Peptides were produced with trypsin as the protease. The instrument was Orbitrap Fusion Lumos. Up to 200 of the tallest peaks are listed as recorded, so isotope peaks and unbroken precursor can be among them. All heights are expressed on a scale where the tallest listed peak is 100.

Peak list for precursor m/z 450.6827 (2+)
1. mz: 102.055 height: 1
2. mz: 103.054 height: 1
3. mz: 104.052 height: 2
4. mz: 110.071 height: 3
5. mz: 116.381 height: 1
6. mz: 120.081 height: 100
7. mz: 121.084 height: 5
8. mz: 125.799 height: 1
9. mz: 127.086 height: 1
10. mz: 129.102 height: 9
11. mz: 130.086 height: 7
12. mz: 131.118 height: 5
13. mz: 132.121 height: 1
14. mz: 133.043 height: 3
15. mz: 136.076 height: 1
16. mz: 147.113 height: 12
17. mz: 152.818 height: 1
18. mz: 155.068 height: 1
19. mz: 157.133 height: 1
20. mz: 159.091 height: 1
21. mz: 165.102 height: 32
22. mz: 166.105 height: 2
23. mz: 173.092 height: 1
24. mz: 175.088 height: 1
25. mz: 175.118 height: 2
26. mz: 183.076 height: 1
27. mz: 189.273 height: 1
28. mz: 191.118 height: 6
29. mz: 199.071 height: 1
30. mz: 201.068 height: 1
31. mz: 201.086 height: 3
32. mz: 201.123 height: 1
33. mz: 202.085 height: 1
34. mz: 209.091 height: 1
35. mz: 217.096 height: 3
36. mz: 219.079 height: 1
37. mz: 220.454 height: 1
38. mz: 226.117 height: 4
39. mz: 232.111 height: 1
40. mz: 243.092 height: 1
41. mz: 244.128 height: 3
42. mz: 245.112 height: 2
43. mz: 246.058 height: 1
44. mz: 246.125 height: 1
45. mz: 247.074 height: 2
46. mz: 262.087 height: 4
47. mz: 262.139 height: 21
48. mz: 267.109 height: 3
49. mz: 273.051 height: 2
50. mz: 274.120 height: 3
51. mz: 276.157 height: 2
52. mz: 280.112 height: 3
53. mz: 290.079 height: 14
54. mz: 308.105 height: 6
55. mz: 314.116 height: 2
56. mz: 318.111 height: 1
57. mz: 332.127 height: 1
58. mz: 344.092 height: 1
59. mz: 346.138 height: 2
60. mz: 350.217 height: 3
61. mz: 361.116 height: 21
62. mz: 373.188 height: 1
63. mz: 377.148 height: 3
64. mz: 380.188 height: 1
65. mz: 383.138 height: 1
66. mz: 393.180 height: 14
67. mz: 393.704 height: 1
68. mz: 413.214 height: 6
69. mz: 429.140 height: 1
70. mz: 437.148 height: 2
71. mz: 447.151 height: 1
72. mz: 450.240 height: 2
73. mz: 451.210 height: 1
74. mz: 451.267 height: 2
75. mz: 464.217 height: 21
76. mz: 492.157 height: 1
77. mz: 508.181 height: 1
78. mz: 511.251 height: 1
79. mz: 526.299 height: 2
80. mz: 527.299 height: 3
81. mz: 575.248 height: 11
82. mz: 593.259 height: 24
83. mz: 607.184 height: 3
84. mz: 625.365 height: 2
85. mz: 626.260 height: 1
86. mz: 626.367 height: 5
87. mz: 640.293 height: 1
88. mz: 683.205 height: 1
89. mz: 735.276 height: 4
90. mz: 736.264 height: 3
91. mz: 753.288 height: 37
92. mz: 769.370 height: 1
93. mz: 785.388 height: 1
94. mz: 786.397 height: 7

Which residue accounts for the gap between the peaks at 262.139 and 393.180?
Between the peaks lies a gap of 131.041, matching methionine (M), for which the residue mass is 131.040.

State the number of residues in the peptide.
It has 7 residues.

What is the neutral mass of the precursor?
Take the m/z, subtract 1.00728, multiply what remains by 2, and you get 899.351 Da.

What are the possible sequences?
1. FC(+57.02)EAMDK: 0.99

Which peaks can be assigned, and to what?
102.055 is E immonium, 104.052 is M immonium, 120.081 is F immonium, 121.084 is F immonium+i, 129.102 is y1-18, 130.086 is y1-17, 133.043 is C(cam) immonium, 147.113 is y1, 173.092 is int(EA-28), 183.076 is int(EA-18), 201.086 is int(EA), 219.079 is int(MD-28), 244.128 is y2-18, 245.112 is y2-17, 247.074 is int(MD), 262.087 is int(C(+57.02)E-28), 262.139 is y2, 280.112 is a2, 290.079 is int(C(+57.02)E), 308.105 is b2, 314.116 is int(EAM-18), 318.111 is int(AMD), 332.127 is int(EAM), 361.116 is int(C(+57.02)EA), 377.148 is y6^2, 393.180 is y3, 437.148 is b3, 447.151 is int(EAMD), 464.217 is y4, 492.157 is int(C(+57.02)EAM), 508.181 is b4, 575.248 is y5-18, 593.259 is y5, 735.276 is y6-18, 736.264 is y6-17, 753.288 is y6